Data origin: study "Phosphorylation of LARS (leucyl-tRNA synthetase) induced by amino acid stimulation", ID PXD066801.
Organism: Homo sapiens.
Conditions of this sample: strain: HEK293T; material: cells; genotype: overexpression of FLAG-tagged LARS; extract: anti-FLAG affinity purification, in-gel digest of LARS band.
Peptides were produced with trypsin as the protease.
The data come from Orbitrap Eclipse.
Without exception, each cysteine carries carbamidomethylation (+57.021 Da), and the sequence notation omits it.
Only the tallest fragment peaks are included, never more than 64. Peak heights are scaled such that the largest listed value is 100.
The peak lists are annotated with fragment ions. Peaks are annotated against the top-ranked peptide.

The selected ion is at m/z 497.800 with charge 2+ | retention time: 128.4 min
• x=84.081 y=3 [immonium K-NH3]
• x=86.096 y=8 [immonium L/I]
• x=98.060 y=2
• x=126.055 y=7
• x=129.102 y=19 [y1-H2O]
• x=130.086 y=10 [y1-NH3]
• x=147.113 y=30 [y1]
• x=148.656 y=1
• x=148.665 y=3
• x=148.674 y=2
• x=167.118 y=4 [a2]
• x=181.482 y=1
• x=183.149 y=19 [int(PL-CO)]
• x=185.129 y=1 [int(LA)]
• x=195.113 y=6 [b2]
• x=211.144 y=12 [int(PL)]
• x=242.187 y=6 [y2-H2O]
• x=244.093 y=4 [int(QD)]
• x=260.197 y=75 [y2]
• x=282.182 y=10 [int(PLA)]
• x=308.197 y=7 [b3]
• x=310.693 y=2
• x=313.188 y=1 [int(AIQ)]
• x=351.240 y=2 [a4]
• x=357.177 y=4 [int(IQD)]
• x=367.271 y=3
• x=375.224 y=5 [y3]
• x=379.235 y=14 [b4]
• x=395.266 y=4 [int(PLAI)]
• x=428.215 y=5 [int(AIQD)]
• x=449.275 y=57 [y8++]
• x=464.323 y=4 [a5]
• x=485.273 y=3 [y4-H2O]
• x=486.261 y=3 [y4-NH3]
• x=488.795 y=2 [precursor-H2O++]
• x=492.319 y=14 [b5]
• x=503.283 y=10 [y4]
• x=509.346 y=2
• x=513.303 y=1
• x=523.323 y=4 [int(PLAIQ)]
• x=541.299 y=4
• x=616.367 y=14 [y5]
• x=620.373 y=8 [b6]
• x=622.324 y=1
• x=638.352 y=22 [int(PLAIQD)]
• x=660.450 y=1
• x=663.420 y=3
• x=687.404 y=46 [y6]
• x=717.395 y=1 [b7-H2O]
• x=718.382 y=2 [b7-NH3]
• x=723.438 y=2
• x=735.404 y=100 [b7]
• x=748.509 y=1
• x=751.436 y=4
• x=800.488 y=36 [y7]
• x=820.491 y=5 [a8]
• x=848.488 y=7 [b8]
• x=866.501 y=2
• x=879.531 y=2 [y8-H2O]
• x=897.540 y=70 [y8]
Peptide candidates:
1) PPLAIQDLK: high, 99%
Mods: none | Intensity explained: 94% | Bond coverage: 8 of 8 | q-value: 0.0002 | Organism: Homo sapiens | Neutral mass: 993.585 Da | Peptide ends: one end was not made by the enzyme | Order taken from the database: none